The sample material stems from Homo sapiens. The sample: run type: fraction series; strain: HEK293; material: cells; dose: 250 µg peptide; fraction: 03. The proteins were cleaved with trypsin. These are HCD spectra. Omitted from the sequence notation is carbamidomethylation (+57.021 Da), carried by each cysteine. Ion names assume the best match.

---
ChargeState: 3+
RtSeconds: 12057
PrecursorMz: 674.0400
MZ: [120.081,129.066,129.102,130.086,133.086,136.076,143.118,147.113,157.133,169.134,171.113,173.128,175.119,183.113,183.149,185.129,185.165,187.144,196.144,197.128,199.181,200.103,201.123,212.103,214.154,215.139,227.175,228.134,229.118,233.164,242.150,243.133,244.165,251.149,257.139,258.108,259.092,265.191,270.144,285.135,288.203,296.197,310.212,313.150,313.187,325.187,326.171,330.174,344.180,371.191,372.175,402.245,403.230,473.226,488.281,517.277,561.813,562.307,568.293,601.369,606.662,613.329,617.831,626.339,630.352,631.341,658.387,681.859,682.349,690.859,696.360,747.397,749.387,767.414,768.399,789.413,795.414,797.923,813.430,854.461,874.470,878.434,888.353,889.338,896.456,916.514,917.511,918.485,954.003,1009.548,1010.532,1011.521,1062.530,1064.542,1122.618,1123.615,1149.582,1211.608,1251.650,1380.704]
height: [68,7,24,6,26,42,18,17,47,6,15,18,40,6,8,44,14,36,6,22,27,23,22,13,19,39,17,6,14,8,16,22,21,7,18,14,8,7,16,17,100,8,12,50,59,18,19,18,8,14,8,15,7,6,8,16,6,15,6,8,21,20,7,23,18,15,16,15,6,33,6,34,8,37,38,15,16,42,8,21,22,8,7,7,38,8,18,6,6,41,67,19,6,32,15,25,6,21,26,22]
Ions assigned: {"y1 +R": 175.119, "y2 +L": 288.203, "y3 +N": 402.245, "y4 +D": 517.277, "y5 +L": 630.352, "y6 +H": 767.414, "y7 +E": 896.456, "y8 +L": 1009.548, "y9 +I": 1122.618, "y9(2+)": 561.813, "y10 +Q[Deamidated]": 1251.650, "y10(2+)": 626.339, "y11 +E": 1380.704, "y11(2+)": 690.859, "y12(2+) +L": 747.397, "y13(2+) +T": 797.923, "y14(2+) +L": 854.461, "y15(2+) +Q": 918.485, "y16(2+) +A": 954.003, "b2 +LA": 185.129, "b3 +Q": 313.187, "y5-NH3": 613.329, "y7-H2O": 878.434, "y10-NH3(2+)": 617.831, "y11-H2O(2+)": 681.859, "y11-NH3(2+)": 682.349, "y13-NH3(2+)": 789.413, "a2": 157.133, "internal-TLE-H2O": 326.171, "internal-TLE": 344.180, "internal-LEQ[Deamidated]": 372.175, "internal-TLEQ[Deamidated]": 473.226}
Candidate: LAQLTLEQ[Deamidated]ILEHLDNLR
ID confidence: 0.99
Not ruled out: none
Formula: C89H150N24O29
Explained intensity: 40%
Cleavages seen: 16 of 16
Taxon: Homo sapiens
Stretches of unproven order: none